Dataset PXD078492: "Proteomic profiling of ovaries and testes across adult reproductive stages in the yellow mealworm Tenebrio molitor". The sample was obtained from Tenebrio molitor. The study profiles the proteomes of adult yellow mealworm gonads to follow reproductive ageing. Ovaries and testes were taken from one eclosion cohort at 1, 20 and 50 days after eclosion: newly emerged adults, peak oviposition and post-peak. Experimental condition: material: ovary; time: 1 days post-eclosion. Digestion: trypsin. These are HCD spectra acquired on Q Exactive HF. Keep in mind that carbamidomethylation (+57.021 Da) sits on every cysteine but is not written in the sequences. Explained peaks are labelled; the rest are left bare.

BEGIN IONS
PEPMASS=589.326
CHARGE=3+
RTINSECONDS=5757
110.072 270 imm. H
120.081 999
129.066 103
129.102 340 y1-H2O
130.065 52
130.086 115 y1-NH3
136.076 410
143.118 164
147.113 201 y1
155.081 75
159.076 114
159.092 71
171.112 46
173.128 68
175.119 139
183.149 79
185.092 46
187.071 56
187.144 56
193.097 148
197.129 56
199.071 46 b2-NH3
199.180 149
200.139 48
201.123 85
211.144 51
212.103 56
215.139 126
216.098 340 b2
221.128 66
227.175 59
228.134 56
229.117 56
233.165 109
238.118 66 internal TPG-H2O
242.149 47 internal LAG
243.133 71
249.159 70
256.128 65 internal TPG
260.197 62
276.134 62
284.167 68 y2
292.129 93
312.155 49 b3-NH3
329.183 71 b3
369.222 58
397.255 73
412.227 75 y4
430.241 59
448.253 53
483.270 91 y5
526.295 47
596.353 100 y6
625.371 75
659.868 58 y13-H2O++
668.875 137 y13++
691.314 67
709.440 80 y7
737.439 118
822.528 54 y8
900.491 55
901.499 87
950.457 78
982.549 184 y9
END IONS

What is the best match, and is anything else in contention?
- TNLTPGTVCILLAGAHK, 99%

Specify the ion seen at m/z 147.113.
At m/z 147.113 the ion is y1, which denotes the last residue (K), charge 1+.

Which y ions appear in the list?
y1, y2, y4, y5, y6, y7, y8, y9 and y13.